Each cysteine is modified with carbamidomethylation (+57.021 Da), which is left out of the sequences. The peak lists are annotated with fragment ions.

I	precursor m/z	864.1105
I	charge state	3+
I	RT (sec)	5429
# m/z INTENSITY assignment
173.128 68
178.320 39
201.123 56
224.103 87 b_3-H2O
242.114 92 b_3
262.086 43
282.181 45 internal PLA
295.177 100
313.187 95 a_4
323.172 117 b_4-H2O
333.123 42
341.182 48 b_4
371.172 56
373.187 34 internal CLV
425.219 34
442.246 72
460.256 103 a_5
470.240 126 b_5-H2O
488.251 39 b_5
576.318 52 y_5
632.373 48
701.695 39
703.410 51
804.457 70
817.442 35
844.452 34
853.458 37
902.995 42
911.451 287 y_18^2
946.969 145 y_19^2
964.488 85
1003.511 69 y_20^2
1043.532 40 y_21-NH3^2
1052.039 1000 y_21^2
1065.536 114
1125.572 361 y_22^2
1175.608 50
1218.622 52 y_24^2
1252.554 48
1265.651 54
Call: GPSVFPLAPCSRSTSGGTAALGCLVK
Assignment confidence: probable
Molecular formula: C111H184N32O35S2; Monoisotopic mass: 2589.3043 Da; Error: +2.1 ppm; Backbone bonds with an ion: 8 of 25; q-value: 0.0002; From protein: Immunoglobulin heavy constant gamma 3 (IGHG3, P01860); Position in protein: 5-30; Taxon: Homo sapiens; Observed mass: 2589.310 Da; Residues whose order the peaks leave open: G1-P2, P9-L21, G22-K26

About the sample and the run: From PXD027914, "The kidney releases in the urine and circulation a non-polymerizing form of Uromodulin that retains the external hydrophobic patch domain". The origin of the sample is Homo sapiens. enzyme=trypsin. Method used for fragmentation: HCD.